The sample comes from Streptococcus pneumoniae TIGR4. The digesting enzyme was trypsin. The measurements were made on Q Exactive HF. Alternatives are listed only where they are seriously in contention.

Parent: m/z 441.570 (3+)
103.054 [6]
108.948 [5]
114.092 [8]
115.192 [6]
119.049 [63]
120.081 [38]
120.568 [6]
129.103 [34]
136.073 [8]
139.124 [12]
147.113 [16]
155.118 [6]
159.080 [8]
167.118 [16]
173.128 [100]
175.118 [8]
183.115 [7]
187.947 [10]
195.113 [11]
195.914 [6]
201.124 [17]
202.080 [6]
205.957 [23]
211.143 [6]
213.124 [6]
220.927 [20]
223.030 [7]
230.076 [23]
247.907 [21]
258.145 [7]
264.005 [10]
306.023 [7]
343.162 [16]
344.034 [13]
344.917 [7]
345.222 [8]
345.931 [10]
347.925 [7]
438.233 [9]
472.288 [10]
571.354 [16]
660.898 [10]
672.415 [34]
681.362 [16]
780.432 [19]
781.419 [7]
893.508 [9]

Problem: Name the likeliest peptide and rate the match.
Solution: {"SLNDLVDKYQK": 0.99}

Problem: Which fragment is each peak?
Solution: 173.128 [a2], 129.103 [y1-H2O], 780.432 [y6], 201.124 [b2], 147.113 [y1], 343.162 [int LND], 681.362 [y5], 893.508 [y7], 438.233 [y3], 136.073 [imm(Y)], 258.145 [y2-NH3], 183.115 [b2-H2O]

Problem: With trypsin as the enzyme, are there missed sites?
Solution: 1 altogether: after K8.

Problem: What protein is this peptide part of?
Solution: Uncharacterized protein (SP_2093, A0A0H2US03), residues 173 to 183.

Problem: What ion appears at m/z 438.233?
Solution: m/z 438.233, ion y3, the last 3 residues (YQK), charge 1+.